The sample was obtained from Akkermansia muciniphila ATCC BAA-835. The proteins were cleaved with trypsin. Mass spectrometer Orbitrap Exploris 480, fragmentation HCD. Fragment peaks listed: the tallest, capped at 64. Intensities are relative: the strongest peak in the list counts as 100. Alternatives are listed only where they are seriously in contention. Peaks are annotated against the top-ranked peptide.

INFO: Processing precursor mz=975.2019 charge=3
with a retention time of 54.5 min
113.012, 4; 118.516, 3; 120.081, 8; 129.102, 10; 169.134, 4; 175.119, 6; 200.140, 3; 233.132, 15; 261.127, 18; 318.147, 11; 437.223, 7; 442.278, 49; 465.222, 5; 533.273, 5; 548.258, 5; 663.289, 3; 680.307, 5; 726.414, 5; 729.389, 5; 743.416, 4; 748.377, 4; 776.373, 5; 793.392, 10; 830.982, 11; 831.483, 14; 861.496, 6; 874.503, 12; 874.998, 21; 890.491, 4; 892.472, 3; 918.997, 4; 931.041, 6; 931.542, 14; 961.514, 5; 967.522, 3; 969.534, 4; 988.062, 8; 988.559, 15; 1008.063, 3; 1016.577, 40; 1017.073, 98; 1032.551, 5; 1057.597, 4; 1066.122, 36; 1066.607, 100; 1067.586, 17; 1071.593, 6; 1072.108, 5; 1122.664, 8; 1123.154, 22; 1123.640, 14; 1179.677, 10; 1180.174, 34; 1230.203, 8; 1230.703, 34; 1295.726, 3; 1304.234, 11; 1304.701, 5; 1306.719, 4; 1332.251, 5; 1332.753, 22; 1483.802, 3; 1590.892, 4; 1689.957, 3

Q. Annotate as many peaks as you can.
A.
- y1, 175.12
- y4, 442.28
- y14^2, 830.98
- y15^2, 874.50
- y16^2, 931.04
- y17^2, 988.06
- y18^2, 1016.58
- y19^2, 1066.12
- y20^2, 1122.66
- y21^2, 1179.68
- y22^2, 1230.20
- y24^2, 1332.25
- b2, 261.13
- b3, 318.15
- b4, 465.22
- b6, 680.31
- b7, 793.39
- b8, 892.47
- y18-NH3^2, 1008.06
- y19-NH3^2, 1057.60
- b5-H2O, 548.26
- b6-NH3, 663.29
- b7-NH3, 776.37
- a2, 233.13
- a4, 437.22
- precursor-NH3^3, 969.53
- immonium F, 120.08
- y14^2 13C, 831.48
- y15^2 13C, 875.00
- y17^2 13C, 988.56

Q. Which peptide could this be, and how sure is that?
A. M[+15.9949]LGFTNIVGNLSPLPELVLWRDPVAR (prob. 99%)

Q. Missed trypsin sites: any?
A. 1, on the C-terminal side of R21.

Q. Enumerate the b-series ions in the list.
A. b2, b3, b4, b6, b7 and b8.